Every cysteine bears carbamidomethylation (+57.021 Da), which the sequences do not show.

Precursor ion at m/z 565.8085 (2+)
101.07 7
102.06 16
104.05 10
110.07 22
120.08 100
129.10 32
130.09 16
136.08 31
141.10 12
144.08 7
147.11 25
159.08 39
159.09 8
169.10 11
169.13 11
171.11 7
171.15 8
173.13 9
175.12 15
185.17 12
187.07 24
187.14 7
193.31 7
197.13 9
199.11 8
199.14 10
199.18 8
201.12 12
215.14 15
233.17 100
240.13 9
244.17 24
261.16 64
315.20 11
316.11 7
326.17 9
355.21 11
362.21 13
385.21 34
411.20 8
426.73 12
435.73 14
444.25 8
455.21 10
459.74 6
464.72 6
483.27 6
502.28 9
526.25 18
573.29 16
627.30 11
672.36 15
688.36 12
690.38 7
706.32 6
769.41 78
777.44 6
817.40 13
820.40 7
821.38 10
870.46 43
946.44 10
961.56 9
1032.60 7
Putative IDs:
* FLTPVEEAPK (high)
PTMs: none
Theoretical neutral mass: 1129.6019 Da
Precursor error: +0.5 ppm
Explained intensity: 66%
Backbone bonds with an ion: 8 of 9
Neutral mass: 1129.602 Da
Residues the ladder does not order: F1-L2
Explained peaks: 102.06 E immonium, 120.08 F immonium, 129.10 y1-H2O, 130.09 y1-NH3, 141.10 AP-CO internal, 147.11 y1, 169.10 AP internal, 169.13 PV-CO internal, 171.11 TP-CO internal, 187.14 LT-CO internal, 197.13 PV internal, 199.11 TP internal, 215.14 LT internal, 233.17 a2, 244.17 y2, 261.16 b2, 315.20 y3, 326.17 PVE internal, 362.21 b3, 385.21 y7²⁺, 426.73 y8-H2O²⁺, 435.73 y8²⁺, 444.25 y4, 455.21 PVEE internal, 483.27 y9-H2O²⁺, 526.25 PVEEA internal, 573.29 y5, 672.36 y6, 769.41 y7, 870.46 y8

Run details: Biological source: Homo sapiens. Fragmented by HCD.